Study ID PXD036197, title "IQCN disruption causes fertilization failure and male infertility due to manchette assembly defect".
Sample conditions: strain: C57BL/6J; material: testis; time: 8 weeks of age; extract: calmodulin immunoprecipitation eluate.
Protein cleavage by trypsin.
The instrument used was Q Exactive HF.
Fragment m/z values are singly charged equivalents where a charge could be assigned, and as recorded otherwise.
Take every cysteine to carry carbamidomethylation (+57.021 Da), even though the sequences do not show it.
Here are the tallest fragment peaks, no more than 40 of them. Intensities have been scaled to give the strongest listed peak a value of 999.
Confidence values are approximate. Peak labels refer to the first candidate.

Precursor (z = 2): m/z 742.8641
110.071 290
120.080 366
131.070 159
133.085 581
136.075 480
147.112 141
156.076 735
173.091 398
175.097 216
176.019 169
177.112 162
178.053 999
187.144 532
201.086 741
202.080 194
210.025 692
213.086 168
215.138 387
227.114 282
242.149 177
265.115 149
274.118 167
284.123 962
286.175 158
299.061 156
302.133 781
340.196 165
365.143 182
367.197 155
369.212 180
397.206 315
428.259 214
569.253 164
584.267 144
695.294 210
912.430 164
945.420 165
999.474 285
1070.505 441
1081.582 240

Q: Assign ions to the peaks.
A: 156.08: y1 | 227.11: y2 | 340.20: y3 | 584.27: y5 | 912.43: y8 | 999.47: y9 | 1070.51: y10 | 201.09: b2 | 302.13: b3 | 695.29: y6-NH3 | 284.12: b3-H2O | 397.21: b4-H2O | 173.09: a2 | 187.14: int(TL-CO) | 215.14: int(TL) | 242.15: int(LQ) | 286.18: int(TLA) | 110.07: immonium H

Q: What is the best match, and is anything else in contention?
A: AETLASSLQEDLAH (secure)

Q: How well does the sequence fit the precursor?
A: Error -1.2 ppm vs. calculated m/z 742.8650.

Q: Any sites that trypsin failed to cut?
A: The peptide contains none.

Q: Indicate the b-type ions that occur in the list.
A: b2 and b3.